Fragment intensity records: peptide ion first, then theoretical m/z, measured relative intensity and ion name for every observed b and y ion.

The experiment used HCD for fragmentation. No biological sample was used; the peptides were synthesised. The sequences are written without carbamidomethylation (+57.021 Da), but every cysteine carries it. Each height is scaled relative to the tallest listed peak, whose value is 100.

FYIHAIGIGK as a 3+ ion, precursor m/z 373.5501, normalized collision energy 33
147.113	28	y(1)
159.113	1	y(3)++
204.134	77	y(2)
244.166	2	y(5)++
281.145	6	b(4)++
311.139	7	b(2)
316.663	1	b(5)++
317.218	12	y(3)
348.214	100	y(7)++
374.240	44	y(4)
404.756	10	y(8)++
424.223	1	b(3)
458.258	1	b(8)++
486.287	4	y(9)++
487.324	29	y(5)
558.361	44	y(6)
561.282	4	b(4)
632.319	4	b(5)
695.420	24	y(7)
802.425	1	b(7)
808.504	1	y(8)

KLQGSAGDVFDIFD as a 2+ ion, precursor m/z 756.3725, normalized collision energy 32
134.045	1	y(1)
242.186	3	b(2)
281.113	81	y(2)
370.245	10	b(3)
379.196	5	b(8)++
394.197	2	y(3)
427.266	2	b(4)
428.730	6	b(9)++
502.264	2	b(10)++
509.224	1	y(4)
514.298	5	b(5)
559.777	8	b(11)++
585.336	7	b(6)
642.357	4	b(7)
656.293	1	y(5)
757.384	36	b(8)
856.452	43	b(9)
1003.521	9	b(10)
1118.548	100	b(11)
1231.632	26	b(12)

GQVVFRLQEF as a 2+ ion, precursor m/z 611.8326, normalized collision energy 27
166.086	15	y(1)
186.087	100	b(2)
285.156	46	b(3)
295.129	5	y(2)
344.200	1	b(6)++
384.224	7	b(4)
400.742	1	b(7)++
423.187	2	y(3)
464.772	1	b(8)++
469.758	1	y(7)++
519.293	1	y(8)++
529.293	3	b(9)++
531.293	1	b(5)
536.271	1	y(4)
687.394	7	b(6)
692.373	12	y(5)
800.478	6	b(7)
839.441	50	y(6)
928.536	18	b(8)
938.509	65	y(7)
1037.578	42	y(8)
1057.579	6	b(9)

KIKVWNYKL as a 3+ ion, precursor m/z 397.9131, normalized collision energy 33
132.102	94	y(1)
242.186	71	b(2)
260.197	100	y(2)
370.281	10	b(3)
423.260	38	y(3)
466.771	11	b(7)++
469.350	10	b(4)
475.777	34	y(7)++
532.319	14	y(8)++
537.303	51	y(4)
723.382	46	y(5)
769.472	9	b(6)
822.451	49	y(6)
932.535	10	b(7)
950.546	32	y(7)

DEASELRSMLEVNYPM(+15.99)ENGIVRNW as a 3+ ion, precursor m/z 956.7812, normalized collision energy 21
205.097	17	y(1)
245.077	9	b(2)
319.140	10	y(2)
475.241	28	y(3)
566.769	11	b(10)++
574.310	18	y(4)
616.298	96	y(10)++
631.290	36	b(11)++
680.824	27	b(12)++
697.830	32	y(11)++
737.846	49	b(13)++
744.415	12	y(6)
754.851	13	y(12)++
804.385	11	y(13)++
819.377	100	b(14)++
858.458	9	y(7)
1132.530	16	b(10)
1197.551	10	b(21)++
1231.589	56	y(10)
1261.573	20	b(11)
1360.641	15	b(12)
1474.684	11	b(13)

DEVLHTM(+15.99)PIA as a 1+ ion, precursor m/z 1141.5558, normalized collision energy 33
245.077	47	b(2)
300.192	56	y(3)
344.145	99	b(3)
447.227	15	y(4)
457.229	19	b(4)
548.275	6	y(5)
594.288	100	b(5)
685.334	27	y(6)
695.336	98	b(6)
842.371	21	b(7)

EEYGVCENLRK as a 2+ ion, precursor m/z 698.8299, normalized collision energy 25
147.113	5	y(1)
259.092	26	b(2)
303.214	7	y(2)
410.211	2	y(6)++
416.298	2	y(3)
422.156	4	b(3)
459.745	4	y(7)++
479.177	7	b(4)
488.256	17	y(8)++
530.341	9	y(4)
569.787	100	y(9)++
578.246	9	b(5)
634.309	19	y(10)++
659.383	10	y(5)
738.276	2	b(6)
819.414	67	y(6)
918.483	12	y(7)
975.504	36	y(8)
1138.567	22	y(9)
1250.547	4	b(10)